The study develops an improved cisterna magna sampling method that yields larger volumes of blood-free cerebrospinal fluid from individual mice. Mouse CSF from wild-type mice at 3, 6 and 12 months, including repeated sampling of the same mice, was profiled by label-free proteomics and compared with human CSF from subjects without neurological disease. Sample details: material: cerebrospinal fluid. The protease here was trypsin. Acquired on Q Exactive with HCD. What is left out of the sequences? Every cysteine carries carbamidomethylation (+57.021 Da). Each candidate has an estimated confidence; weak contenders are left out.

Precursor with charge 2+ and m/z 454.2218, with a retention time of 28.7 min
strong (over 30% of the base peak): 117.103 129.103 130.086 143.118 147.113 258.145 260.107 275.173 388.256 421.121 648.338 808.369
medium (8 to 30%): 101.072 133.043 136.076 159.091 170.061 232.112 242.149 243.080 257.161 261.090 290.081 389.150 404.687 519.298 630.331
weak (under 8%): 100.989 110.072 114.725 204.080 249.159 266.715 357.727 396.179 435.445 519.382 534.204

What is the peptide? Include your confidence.
VCEMIQK
Assignment confidence: 99%
Could also be: nothing close

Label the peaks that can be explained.
101.072	imm Q
129.103	y1-H2O
130.086	y1-NH3
133.043	imm C(cam)
147.113	y1
232.112	a2
242.149	internal IQ
243.080	internal EM-H2O
257.161	y2-H2O
258.145	y2-NH3
260.107	b2
261.090	internal EM
275.173	y2
290.081	internal CE
388.256	y3
389.150	b3
396.179	y6-NH3^2
404.687	y6^2
421.121	internal CEM
519.298	y4
534.204	internal CEMI
630.331	y5-H2O
648.338	y5
808.369	y6

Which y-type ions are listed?
y1, y2, y3, y4, y5 and y6.

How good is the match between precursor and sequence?
The error is -1.4 ppm, given a calculated m/z of 454.2224.

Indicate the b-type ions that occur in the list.
b2 and b3.